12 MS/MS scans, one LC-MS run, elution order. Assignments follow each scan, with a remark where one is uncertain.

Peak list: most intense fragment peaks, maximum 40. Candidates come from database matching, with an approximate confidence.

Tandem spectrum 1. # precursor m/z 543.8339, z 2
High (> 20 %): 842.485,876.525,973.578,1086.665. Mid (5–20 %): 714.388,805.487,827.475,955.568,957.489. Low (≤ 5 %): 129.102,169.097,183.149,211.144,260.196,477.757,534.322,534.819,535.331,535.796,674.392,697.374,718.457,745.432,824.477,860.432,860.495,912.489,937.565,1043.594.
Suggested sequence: LPASSRSKKL (0.99)
Elemental formula: C47H87N15O14
Share of listed intensity explained: 79%
Backbone bonds with an ion: 6 of 9
Taxon: Homo sapiens
Assignments:
169.097  internal PA
183.149  a2
211.144  b2
260.196  y2
718.457  y6
805.487  y7
827.475  b8
876.525  y8
937.565  b9-H2O
955.568  b9
973.578  y9
1086.665  parent

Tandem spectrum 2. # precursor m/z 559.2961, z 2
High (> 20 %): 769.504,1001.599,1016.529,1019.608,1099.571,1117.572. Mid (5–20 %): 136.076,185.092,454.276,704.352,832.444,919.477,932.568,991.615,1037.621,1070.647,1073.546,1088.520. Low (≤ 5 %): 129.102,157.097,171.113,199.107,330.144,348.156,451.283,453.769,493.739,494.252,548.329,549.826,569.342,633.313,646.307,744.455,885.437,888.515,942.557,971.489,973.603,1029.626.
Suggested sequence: TPSKARNQCL (0.90)
Elemental formula: C45H80N16O15S
Share of listed intensity explained: 34%
Backbone bonds with an ion: 5 of 9
Taxon: Homo sapiens
Assignments:
171.113  a2
199.107  b2
633.313  y5
704.352  y6
832.444  y7
919.477  y8
1016.529  y9
1117.572  parent

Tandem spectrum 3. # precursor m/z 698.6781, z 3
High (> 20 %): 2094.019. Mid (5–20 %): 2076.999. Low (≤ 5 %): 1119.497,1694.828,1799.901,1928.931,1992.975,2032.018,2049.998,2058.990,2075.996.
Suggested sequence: RQDNGRVYYVNHNTRTT (0.60)
Assignments:
1694.828  y14
2094.019  parent

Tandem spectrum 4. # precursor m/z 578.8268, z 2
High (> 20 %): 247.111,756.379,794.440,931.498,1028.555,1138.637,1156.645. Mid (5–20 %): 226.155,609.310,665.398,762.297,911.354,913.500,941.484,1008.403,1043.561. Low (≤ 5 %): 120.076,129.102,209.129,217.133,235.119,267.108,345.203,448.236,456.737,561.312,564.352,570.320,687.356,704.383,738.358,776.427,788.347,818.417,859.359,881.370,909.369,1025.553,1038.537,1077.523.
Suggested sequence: KPHETYRLL (0.99)
Elemental formula: C53H85N15O14
Share of listed intensity explained: 62%
Backbone bonds with an ion: 7 of 8
Taxon: Homo sapiens
Assignments:
209.129  b2-NH3
226.155  b2
235.119  internal PH
267.108  internal HE
345.203  b3-H2O
456.737  b7++
564.352  y4
665.398  y5
738.358  b6-H2O
776.427  y6-H2O
794.440  y6
931.498  y7
1025.553  b8
1028.555  y8
1156.645  parent

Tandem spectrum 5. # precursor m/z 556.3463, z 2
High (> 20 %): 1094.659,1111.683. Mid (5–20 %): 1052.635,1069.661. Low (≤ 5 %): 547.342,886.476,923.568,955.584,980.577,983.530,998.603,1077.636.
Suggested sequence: RPFLPRRGL (0.90)
Elemental formula: C51H86N18O10
Share of listed intensity explained: 70%
Backbone bonds with an ion: 3 of 8
Taxon: Homo sapiens
Assignments:
547.342  parent-H2O++
923.568  b7
955.584  y8
980.577  b8
1111.683  parent

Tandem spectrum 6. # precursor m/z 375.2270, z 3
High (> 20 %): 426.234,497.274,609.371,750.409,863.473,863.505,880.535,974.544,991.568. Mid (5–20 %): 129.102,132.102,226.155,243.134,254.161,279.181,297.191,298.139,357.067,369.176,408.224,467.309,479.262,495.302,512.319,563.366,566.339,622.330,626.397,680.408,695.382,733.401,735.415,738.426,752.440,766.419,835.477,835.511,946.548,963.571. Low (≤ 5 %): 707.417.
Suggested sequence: RPLQEAARAL-(amid) (0.90)
Elemental formula: C48H86N18O13
Share of listed intensity explained: 8%
Backbone bonds with an ion: 4 of 9
Taxon: Homo sapiens
Assignments:
254.161  b2
467.309  a4
495.302  b4
695.382  b6
738.426  a7
766.419  b7

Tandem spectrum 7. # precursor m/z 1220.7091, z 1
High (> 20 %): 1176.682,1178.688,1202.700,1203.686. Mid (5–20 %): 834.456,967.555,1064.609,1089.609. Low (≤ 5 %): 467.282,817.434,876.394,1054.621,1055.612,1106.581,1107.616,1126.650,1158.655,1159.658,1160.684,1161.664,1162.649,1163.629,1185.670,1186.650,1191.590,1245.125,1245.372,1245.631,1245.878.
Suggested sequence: RPRTPPEAIAL (0.90)
Elemental formula: C54H93N17O15
Share of listed intensity explained: 57%
Backbone bonds with an ion: 4 of 10
Taxon: Homo sapiens
Assignments:
817.434  b7-NH3
834.456  b7
967.555  y9
1064.609  y10
1089.609  b10
1202.700  parent-H2O
1203.686  parent-NH3

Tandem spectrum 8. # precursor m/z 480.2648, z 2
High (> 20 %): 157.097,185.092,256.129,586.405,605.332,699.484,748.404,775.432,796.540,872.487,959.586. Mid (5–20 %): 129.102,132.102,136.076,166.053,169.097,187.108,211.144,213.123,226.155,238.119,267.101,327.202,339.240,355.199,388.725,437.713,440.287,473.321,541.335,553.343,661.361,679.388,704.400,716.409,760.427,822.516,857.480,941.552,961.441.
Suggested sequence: SPAVPKLTM(ox) (0.99)
Elemental formula: C42H74N10O13S
Share of listed intensity explained: 51%
Backbone bonds with an ion: 6 of 8
Taxon: Homo sapiens
Assignments:
157.097  a2
166.053  y1
169.097  internal PA
185.092  b2
226.155  internal PK
238.119  b3-H2O
256.129  b3
267.101  y2
327.202  a4
339.240  internal PKL
355.199  b4
440.287  internal PKLT
541.335  y5-CH4SO
605.332  y5
704.400  y6
775.432  y7
872.487  y8

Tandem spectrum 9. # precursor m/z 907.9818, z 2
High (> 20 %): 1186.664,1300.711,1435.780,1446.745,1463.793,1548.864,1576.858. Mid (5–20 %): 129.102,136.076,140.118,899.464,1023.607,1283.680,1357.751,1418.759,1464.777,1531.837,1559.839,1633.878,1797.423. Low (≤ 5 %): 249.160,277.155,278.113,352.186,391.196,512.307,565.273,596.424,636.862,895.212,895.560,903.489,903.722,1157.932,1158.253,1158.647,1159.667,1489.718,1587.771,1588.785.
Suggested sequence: KVVIRGAGNQYNYIGY (0.99)
Elemental formula: C83H127N23O23
Share of listed intensity explained: 80%
Backbone bonds with an ion: 8 of 15
Taxon: Homo sapiens
Assignments:
136.076  imm. Y
249.160  internal YI-CO
277.155  internal YI
278.113  internal YN
352.186  y3
391.196  internal NYI
512.307  b10++
596.424  b5
899.464  parent-NH3++
1023.607  b10
1186.664  b11
1283.680  b12-NH3
1300.711  b12
1435.780  a13
1446.745  b13-NH3
1463.793  b13
1548.864  a14
1559.839  b14-NH3
1576.858  b14
1587.771  y14
1588.785  y14 isotope
1633.878  b15

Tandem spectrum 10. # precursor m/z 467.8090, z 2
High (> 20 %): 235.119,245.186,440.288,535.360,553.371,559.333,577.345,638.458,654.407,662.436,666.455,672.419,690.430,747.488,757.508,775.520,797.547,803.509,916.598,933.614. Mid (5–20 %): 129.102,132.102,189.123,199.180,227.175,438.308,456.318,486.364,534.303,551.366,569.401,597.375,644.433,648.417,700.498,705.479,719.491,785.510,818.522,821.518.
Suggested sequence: HPTLKLIL (0.99)
Elemental formula: C45H79N11O10
Share of listed intensity explained: 61%
Backbone bonds with an ion: 6 of 7
Taxon: Homo sapiens
Assignments:
132.102  y1
227.175  y2-H2O
235.119  b2
245.186  y2
440.288  internal PTLK
456.318  internal TLKL
486.364  y4
553.371  internal PTLKL
559.333  b5-H2O
577.345  b5
662.436  a6
666.455  internal PTLKLI
672.419  b6-H2O
690.430  b6
700.498  y6
775.520  a7
785.510  b7-H2O
797.547  y7
803.509  b7

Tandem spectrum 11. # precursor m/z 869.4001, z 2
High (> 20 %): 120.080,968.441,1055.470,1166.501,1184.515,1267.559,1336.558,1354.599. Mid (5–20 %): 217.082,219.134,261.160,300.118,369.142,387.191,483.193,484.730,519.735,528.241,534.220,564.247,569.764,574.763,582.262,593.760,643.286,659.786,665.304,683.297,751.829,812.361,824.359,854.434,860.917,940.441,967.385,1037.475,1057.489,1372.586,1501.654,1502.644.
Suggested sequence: SNGHSVTEGVSETSFLS (0.99)
Elemental formula: C72H112N20O30
Share of listed intensity explained: 55%
Backbone bonds with an ion: 8 of 16
Assignments:
120.080  imm. F
217.082  internal SE
219.134  y2
261.160  internal FL
483.193  b5
484.730  b10++
528.241  b11++
564.247  b6-H2O
582.262  b6
643.286  b13++
665.304  b7-H2O
751.829  b15-NH3++
940.441  a10
968.441  b10
1055.470  b11
1166.501  b12-H2O
1184.515  b12
1267.559  b13-H2O
1372.586  b14
1501.654  b15-H2O
1502.644  b15-NH3

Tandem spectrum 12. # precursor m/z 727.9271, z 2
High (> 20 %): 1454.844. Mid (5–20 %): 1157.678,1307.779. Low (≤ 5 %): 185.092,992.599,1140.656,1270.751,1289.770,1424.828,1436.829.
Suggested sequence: SPLPLTALSPRRF (0.90)
Elemental formula: C67H111N19O17
Share of listed intensity explained: 88%
Backbone bonds with an ion: 3 of 12
Taxon: Homo sapiens
Assignments:
185.092  b2
1140.656  y10-NH3
1157.678  y10
1270.751  y11
1289.770  b12
1454.844  parent

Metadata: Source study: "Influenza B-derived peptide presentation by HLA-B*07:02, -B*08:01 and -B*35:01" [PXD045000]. The sample comes from Homo sapiens. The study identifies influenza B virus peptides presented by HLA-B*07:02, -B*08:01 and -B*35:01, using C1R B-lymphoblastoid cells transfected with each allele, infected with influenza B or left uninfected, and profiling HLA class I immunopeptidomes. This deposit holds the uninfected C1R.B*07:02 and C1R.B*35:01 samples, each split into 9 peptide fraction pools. Recorded for this sample: strain: C1R.B*07:02; material: B-lymphoblastoid cells; genotype: transfected with HLA-B*07:02; treatment: uninfected; extract: HLA class I peptides immunopurified with W6/32 antibody; fraction: pool 7. The experiment did not involve protease digestion of the sample. The mass spectrometer was Q Exactive.